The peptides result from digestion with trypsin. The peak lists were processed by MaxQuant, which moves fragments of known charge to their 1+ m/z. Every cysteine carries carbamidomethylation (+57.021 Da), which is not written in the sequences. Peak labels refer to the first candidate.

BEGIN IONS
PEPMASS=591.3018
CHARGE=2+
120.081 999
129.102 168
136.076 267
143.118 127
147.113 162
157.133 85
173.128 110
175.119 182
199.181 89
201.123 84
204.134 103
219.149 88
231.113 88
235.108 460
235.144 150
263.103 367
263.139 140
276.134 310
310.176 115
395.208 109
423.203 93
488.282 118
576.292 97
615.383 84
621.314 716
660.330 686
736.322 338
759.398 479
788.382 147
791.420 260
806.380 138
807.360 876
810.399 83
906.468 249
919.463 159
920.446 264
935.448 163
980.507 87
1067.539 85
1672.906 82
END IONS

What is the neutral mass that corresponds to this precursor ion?
Applying (m/z − 1.00728) × 2 yields 1180.589 Da.

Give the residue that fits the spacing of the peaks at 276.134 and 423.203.
The separation is 147.069, consistent with phenylalanine (F) at residue mass 147.068.

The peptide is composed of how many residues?
13 residues in total.

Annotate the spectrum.
immonium F = 120.08 | y(8) = 660.33 | y(9) = 759.40 | b(3) = 276.13 | y(10) = 906.47 | y(1)-H2O = 129.10 | y(1) = 147.11 | y(6) = 488.28 | a(4) = 395.21 | y(2) = 204.13 | b(4) = 423.20

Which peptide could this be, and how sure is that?
1. AGFFVGDGAGVGK	confident, 99%

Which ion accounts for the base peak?
The peak at m/z 120.081 is immonium F: the immonium ion of phenylalanine.